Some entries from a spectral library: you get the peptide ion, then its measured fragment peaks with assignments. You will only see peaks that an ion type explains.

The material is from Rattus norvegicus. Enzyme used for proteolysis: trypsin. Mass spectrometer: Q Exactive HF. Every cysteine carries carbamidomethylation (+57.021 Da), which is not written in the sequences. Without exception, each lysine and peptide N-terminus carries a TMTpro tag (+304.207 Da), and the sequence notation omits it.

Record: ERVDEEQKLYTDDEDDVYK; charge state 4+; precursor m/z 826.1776
136.076   1707 [imm Y],
305.214   668 [tag ion],
451.320   5298 [y1],
614.383   10000 [y2],
713.452   2503 [y3],
804.453   3163 [b4],
828.478   1816 [y4],
933.495   670 [b5],
943.505   949 [y5],
1062.539   981 [b6],
1072.548   1054 [y6],
1187.575   962 [y7],
1190.598   720 [b7],
1403.650   604 [y9],
1605.872   826 [b8-NH3],
1622.899   1502 [b8],
1707.988   760 [a9],
1735.983   2201 [b9],
1871.052   744 [a10],
1899.046   1307 [b10]
Match confidence: confident

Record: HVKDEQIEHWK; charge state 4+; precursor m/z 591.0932
110.071   8081 [imm H],
159.092   855 [imm W],
267.109   555 [internal-EH],
305.215   1759 [tag ion],
442.274   1461 [b1],
451.320   7676 [y1],
541.343   558 [b2],
637.400   7510 [y2],
774.459   4810 [y3],
885.492   703 [y4-H2O],
903.502   1653 [y4],
973.644   629 [b3],
1016.590   442 [y5],
1088.671   3162 [b4],
1189.719   700 [a5],
1217.713   3523 [b5],
1317.777   2046 [a6],
1345.772   10000 [b6],
1430.864   1274 [a7],
1458.860   3132 [b7],
1587.899   8276 [b8],
1696.964   939 [a9],
1724.958   1951 [b9]
Match confidence: confident

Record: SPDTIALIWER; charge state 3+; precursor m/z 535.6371
157.134   762 [internal-IA-CO],
158.092   302 [y1-NH3],
159.092   901 [imm W],
175.119   2206 [y1],
185.128   500 [internal-IA],
213.087   283 [internal-PD],
272.176   210 [internal-IW-CO],
287.134   557 [y2-NH3],
298.213   316 [internal-IAL],
300.171   292 [internal-IW],
304.162   613 [y2],
305.215   445 [tag ion],
316.129   427 [internal-WE],
364.252   265 [a1],
392.247   3735 [b1],
473.214   1012 [y3-NH3],
490.241   3745 [y3],
586.296   203 [y4-NH3],
603.325   3562 [y4],
604.327   6797 [b3],
677.379   791 [a4],
687.364   4448 [b4-H2O],
705.374   10000 [b4],
716.409   4766 [y5],
787.446   8813 [y6],
800.448   788 [b5-H2O],
818.458   1377 [b5],
871.487   244 [b6-H2O],
889.495   1670 [b6],
900.531   730 [y7],
1002.580   469 [b7]
Match confidence: confident

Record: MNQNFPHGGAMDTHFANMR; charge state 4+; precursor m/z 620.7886
110.071   10000 [imm H],
120.081   4033 [imm F],
167.093   463 [internal-HG-CO],
175.119   1075 [y1],
186.087   306 [internal-AN],
195.088   901 [internal-HG],
207.124   927 [internal-PH-CO],
235.119   1627 [internal-PH],
239.114   1013 [internal-TH],
243.109   303 [internal-NQ],
289.133   380 [y2-NH3],
305.215   557 [tag ion],
420.202   787 [y3],
436.255   1797 [b1],
491.240   3579 [y4],
550.298   1968 [b2],
638.308   8813 [y5],
650.362   345 [a3],
678.357   2595 [b3],
764.405   693 [a4],
775.368   3923 [y6],
792.400   4409 [b4],
876.416   3167 [y7],
911.473   1200 [a5],
939.468   3201 [b5],
991.441   1241 [y8],
1122.483   982 [y9],
1173.580   745 [b7],
1193.519   458 [y10],
1230.601   409 [b8],
1250.541   1215 [y11],
1287.623   897 [b9],
1289.548   688 [y12-H2O],
1307.563   4771 [y12],
1341.633   372 [b10-NH3],
1358.658   1283 [b10],
1426.608   687 [y13-H2O],
1444.621   3735 [y13],
1489.702   529 [b11],
1523.667   461 [y14-H2O],
1541.675   1560 [y14],
1587.701   623 [b12-NH3],
1604.728   3003 [b12],
1670.738   382 [y15-H2O],
1687.761   1512 [b13-H2O],
1705.770   735 [b13]
Match confidence: confident

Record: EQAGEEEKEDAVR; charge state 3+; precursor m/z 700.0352
175.119   856 [y1],
305.214   209 [tag ion],
345.225   1577 [y3],
434.257   442 [b1],
460.251   370 [y4],
562.316   322 [b2],
589.294   126 [y5],
633.353   295 [b3],
690.374   176 [b4],
819.417   191 [b5],
948.457   258 [b6],
1021.596   251 [y6],
1077.502   172 [b7],
1150.639   253 [y7],
1279.680   312 [y8],
1465.746   470 [y10],
1509.805   186 [b8],
1536.783   369 [y11],
1638.842   276 [b9],
1647.818   285 [y12-NH3],
1664.839   563 [y12],
1753.873   1058 [b10],
1824.911   408 [b11],
2098.091   10000 [parent]
Match confidence: confident